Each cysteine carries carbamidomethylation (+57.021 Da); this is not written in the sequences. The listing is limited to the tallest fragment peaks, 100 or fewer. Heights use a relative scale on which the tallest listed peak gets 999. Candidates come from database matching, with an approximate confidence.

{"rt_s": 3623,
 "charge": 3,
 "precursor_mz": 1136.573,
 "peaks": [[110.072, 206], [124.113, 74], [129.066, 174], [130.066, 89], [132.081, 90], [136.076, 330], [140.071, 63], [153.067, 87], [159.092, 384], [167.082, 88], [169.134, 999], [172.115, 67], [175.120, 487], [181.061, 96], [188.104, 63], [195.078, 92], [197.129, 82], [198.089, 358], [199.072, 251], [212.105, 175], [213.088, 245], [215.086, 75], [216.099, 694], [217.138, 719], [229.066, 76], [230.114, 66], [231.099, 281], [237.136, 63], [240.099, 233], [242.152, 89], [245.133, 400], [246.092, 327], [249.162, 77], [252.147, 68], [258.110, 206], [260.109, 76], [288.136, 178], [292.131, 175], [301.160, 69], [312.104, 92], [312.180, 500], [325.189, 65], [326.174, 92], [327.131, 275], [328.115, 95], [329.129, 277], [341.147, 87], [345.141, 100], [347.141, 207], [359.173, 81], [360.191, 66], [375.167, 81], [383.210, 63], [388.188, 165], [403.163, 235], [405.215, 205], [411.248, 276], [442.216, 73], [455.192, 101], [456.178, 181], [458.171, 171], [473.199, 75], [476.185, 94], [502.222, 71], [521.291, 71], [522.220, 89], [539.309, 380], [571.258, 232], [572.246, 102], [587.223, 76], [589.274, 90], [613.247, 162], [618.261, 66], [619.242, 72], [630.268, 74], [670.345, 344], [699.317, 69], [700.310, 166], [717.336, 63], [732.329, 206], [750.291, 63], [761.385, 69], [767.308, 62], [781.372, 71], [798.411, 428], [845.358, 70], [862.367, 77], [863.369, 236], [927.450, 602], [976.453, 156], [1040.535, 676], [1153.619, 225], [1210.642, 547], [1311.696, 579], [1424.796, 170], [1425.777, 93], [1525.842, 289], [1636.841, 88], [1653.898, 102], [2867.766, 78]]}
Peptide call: IMNTEQYIQTMTWLQTLTGLLEQMQVHR with an M+1 precursor 85%
Elemental formula: C149H240N40O45S3
Calculated mass: 3405.6883 Da
Share of listed intensity explained: 72%
Source protein: 5'-nucleotidase domain-containing protein 3 (NT5DC3, Q86UY8)
Residues: 419-446
Organism: Homo sapiens
Precursor neutral mass: 3406.697 Da (M+1 peak)
Fragment annotation: 217.14 -> a2, 216.10 -> internal-NT, 1040.54 -> y8, 927.45 -> y7, 1311.70 -> y11, 1210.64 -> y10, 312.18 -> y2, 175.12 -> y1, 798.41 -> y6, 245.13 -> b2, 159.09 -> immonium W, 539.31 -> y4, 198.09 -> internal-NT-H2O, 670.35 -> y5, 136.08 -> immonium Y, 246.09 -> internal-MN, 1525.84 -> y13, 231.10 -> internal-TE, 329.13 -> internal-MNT-H2O, 411.25 -> y3, 327.13 -> internal-NTE-H2O, 213.09 -> internal-TE-H2O, 863.37 -> b7-NH3, 240.10 -> internal-EQ-H2O, 571.26 -> b5-H2O, 1153.62 -> y9, 347.14 -> internal-MNT, 110.07 -> immonium H, 258.11 -> internal-EQ, 405.22 -> internal-QYI, 288.14 -> internal-TW, 212.11 -> internal-QT-H2O, 292.13 -> internal-QY, 1424.80 -> y12, 700.31 -> b6-NH3, 976.45 -> b8-NH3, 572.25 -> b5-NH3, 1653.90 -> y14, 345.14 -> internal-NTE, 476.19 -> internal-MNTE, 589.27 -> b5, 522.22 -> internal-TEQY, 242.15 -> internal-IQ, 1636.84 -> y14-NH3, 359.17 -> b3, 862.37 -> b7-H2O, 260.11 -> internal-QM, 473.20 -> internal-NTEQ, 442.22 -> b4-H2O, 781.37 -> y6-NH3, 699.32 -> b6-H2O, 230.11 -> internal-QT, 237.14 -> internal-VH, 188.10 -> internal-NT-CO, 717.34 -> b6

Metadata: The sample was taken from Homo sapiens. Digestion enzyme: trypsin. MS2 fragmentation method: HCD.